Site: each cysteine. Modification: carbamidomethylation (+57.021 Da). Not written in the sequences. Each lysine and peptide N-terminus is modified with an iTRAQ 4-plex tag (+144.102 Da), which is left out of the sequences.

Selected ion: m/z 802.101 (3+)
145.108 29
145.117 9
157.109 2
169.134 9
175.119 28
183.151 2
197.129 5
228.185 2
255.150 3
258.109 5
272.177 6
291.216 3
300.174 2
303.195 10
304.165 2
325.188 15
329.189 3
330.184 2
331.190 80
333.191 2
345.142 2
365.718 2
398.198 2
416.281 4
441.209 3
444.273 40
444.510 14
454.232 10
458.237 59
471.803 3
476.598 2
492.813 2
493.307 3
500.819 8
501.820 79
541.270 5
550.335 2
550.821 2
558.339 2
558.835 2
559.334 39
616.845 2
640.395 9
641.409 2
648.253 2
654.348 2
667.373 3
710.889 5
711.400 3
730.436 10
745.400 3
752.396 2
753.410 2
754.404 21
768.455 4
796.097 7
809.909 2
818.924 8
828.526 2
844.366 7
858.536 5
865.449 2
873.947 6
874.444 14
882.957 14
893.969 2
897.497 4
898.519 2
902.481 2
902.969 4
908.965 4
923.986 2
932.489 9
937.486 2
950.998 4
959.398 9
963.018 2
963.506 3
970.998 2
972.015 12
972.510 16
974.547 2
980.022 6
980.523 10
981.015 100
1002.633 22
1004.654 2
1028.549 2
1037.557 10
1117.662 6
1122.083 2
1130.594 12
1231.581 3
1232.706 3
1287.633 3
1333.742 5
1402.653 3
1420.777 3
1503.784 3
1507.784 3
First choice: WLPVQESSTDDKKPGER
Conf.: 99%
Elemental formula: C97[13C]9H170N27[15N]3O33
Theoretical neutral mass: 2403.2760 Da
Bonds covered: 15 of 16
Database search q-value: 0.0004
Observed mass: 2403.281 Da
Explained peaks:
981.015: y15++
331.190: b1
501.820: y6++
458.237: y4
444.273: b2
559.334: y7++
145.108: whole tag
175.119: y1
1002.633: y6
754.404: y11++
972.510: y15-NH3++
325.188: internal PVQ
874.444: y13-NH3++
882.957: y13++
972.015: y15-H2O++
454.232: internal PVQE
303.195: a1
1037.557: y16++
730.436: y5
932.489: y14++
169.134: internal PV-CO
640.395: b4
818.924: y12++
796.097: parent-H2O+++
873.947: y13-H2O++
1117.662: y7
1333.742: y9
710.889: y10++
197.129: internal PV
258.109: internal QE
541.270: internal PVQES
768.455: b5
416.281: a2
897.497: b6
667.373: y9++
711.400: y10++ iso1
745.400: y11-H2O++
1420.777: y10
1287.633: b10
493.307: y6-NH3++
441.209: y4-NH3
1402.653: b11
550.821: y7-NH3++
345.142: internal QES
654.348: y15+++
304.165: y2
616.845: y8++
157.109: y1-H2O
641.409: b4 iso1
1028.549: y16-H2O++
365.718: y5++
492.813: y6-H2O++

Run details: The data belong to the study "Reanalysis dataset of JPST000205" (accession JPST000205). Taxon: Homo sapiens. The sample: strain: HCT116; material: cells; health: colorectal cancer; itraq mix: metastatic clone (116, 117) vs non-metastatic parent clone (114, 115). The digesting enzyme was trypsin. MS used: LTQ Orbitrap Velos.